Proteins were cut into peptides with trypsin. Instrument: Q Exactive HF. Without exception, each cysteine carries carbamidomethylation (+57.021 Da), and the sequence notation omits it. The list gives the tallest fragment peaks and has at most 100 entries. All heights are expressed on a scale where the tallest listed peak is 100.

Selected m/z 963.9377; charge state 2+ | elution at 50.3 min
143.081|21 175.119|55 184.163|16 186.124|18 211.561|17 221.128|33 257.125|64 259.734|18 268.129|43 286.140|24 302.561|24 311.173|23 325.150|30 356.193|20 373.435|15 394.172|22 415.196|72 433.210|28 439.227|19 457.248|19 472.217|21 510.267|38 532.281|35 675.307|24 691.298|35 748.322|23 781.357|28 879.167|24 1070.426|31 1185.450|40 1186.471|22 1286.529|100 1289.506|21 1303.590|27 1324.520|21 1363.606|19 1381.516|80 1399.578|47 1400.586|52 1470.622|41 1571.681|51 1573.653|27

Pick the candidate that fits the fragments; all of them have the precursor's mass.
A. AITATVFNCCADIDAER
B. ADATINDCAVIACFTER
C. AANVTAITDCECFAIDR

C fits best.

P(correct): 0.99
Fragment ions: {"175.119": "y1+", "781.357": "y6+", "1070.426": "y8+", "1185.450": "y9+", "1286.529": "y10+", "1399.578": "y11+", "1470.622": "y12+", "1571.681": "y13+", "143.081": "b2+", "257.125": "b3+", "356.193": "b4+", "457.248": "b5+", "691.298": "y11-H2O++", "439.227": "b5-H2O+", "510.267": "b6-H2O+", "1289.506": "b12-NH3+", "1400.586": "y11+ M+1"}